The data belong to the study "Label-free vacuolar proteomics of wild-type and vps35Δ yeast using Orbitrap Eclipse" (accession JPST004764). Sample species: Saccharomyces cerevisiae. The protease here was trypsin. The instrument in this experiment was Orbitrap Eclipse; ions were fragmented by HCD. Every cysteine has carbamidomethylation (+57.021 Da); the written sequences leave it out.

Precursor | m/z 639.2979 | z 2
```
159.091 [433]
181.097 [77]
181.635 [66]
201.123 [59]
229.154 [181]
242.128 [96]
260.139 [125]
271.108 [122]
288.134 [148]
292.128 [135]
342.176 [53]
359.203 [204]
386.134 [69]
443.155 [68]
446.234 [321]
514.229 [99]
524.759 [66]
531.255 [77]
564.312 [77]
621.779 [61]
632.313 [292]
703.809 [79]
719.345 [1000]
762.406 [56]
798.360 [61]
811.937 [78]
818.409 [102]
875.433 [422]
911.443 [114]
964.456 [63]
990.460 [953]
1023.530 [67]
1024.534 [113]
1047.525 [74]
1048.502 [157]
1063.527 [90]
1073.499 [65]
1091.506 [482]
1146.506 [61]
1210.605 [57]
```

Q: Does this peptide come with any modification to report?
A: Nope.

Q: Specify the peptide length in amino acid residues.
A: Its length is 11 residues.

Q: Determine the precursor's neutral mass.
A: Neutral mass = 2 × (m/z − 1.00728) = 1276.581 Da.

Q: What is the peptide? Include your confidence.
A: WTDGVSWSPSR (99%)

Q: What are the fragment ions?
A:
ion	m/z
imm. W	159.091
a2	260.139
b2	288.134
y3-NH3	342.176
y3	359.203
y4	446.234
y5	632.313
y6	719.345
y7	818.409
y8	875.433
y9	990.460
y10-H2O	1073.499
y10	1091.506

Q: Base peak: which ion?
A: m/z 719.345 corresponds to y6, i.e. the last 6 residues (SWSPSR), charge 1+.